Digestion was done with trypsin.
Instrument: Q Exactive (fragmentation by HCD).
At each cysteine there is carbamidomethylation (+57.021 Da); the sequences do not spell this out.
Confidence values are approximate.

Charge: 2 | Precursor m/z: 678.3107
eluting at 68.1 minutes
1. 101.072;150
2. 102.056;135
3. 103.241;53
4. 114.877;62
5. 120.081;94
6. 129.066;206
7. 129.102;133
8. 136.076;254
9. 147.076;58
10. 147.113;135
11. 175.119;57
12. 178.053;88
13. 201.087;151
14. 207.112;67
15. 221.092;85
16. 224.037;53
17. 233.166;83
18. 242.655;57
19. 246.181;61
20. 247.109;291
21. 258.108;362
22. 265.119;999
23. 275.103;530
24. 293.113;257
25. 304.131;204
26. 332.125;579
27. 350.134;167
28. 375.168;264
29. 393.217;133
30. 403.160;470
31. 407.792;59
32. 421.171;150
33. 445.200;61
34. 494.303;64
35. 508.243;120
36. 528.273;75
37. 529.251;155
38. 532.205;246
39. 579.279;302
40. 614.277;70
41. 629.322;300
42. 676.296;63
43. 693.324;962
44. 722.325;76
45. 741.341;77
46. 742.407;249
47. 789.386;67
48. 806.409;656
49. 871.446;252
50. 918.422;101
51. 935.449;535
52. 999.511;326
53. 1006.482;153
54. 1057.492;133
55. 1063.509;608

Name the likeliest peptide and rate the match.
EYGAEINADM[Oxidation]VK - very high, 99%

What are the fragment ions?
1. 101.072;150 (int. GA-CO)
2. 102.056;135 (a1)
3. 103.241;53 (?)
4. 114.877;62 (?)
5. 120.081;94 (?)
6. 129.066;206 (int. GA)
7. 129.102;133 (y1-H2O)
8. 136.076;254 (Imm-Y)
9. 147.076;58 (?)
10. 147.113;135 (y1)
11. 175.119;57 (?)
12. 178.053;88 (?)
13. 201.087;151 (int. AE)
14. 207.112;67 (?)
15. 221.092;85 (int. YG)
16. 224.037;53 (?)
17. 233.166;83 (?)
18. 242.655;57 (?)
19. 246.181;61 (y2)
20. 247.109;291 (int. M[Oxidation]V)
21. 258.108;362 (int. GAE)
22. 265.119;999 (a2)
23. 275.103;530 (b2-H2O)
24. 293.113;257 (b2)
25. 304.131;204 (?)
26. 332.125;579 (b3-H2O)
27. 350.134;167 (b3)
28. 375.168;264 (?)
29. 393.217;133 (y3)
30. 403.160;470 (b4-H2O)
31. 407.792;59 (?)
32. 421.171;150 (b4)
33. 445.200;61 (?)
34. 494.303;64 (?)
35. 508.243;120 (y4)
36. 528.273;75 (?)
37. 529.251;155 (?)
38. 532.205;246 (b5-H2O)
39. 579.279;302 (y5)
40. 614.277;70 (?)
41. 629.322;300 (y6-CH4SO)
42. 676.296;63 (y6-NH3)
43. 693.324;962 (y6)
44. 722.325;76 (?)
45. 741.341;77 (?)
46. 742.407;249 (y7-CH4SO)
47. 789.386;67 (y7-NH3)
48. 806.409;656 (y7)
49. 871.446;252 (y8-CH4SO)
50. 918.422;101 (y8-NH3)
51. 935.449;535 (y8)
52. 999.511;326 (y10-CH4SO)
53. 1006.482;153 (y9)
54. 1057.492;133 (?)
55. 1063.509;608 (y10)